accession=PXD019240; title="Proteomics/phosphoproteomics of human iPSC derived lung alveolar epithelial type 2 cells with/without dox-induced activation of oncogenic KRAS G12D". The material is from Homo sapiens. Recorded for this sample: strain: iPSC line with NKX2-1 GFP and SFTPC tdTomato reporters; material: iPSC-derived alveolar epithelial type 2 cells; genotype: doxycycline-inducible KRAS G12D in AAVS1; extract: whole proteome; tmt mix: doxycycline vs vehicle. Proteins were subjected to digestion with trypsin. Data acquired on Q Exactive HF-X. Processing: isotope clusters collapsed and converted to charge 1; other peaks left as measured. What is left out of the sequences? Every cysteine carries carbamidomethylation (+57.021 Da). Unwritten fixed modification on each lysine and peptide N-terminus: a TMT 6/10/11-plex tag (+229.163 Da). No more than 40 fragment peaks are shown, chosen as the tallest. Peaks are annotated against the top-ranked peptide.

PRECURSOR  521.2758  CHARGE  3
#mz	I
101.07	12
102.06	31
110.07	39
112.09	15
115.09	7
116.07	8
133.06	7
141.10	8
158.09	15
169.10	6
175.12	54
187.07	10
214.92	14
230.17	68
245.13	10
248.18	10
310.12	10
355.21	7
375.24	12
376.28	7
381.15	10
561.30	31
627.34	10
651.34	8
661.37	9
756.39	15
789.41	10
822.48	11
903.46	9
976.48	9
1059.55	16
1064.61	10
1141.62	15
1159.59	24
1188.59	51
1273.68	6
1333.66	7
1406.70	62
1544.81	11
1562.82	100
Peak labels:
102.06: immonium E
112.09: immonium R-NH3
158.09: y1-NH3
175.12: y1
230.17: tag ion
245.13: y2-NH3
375.24: y3
561.30: y5
627.34: b5-NH3
756.39: b6-NH3
789.41: y7
Peptide candidates:
1. GGSRGEEVGELSR 0.90
Mods: only the fixed ones
Formula: C60[13C]4H109N20[15N]O24
Monoisotopic mass: 1560.8059 Da
Error: -0.2 ppm
Explained intensity: 35%
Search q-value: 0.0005
From protein: 2',3'-cyclic-nucleotide 3'-phosphodiesterase (CNP, P09543)
Location: 357-369
Taxon: Homo sapiens
Neutral mass: 1560.806 Da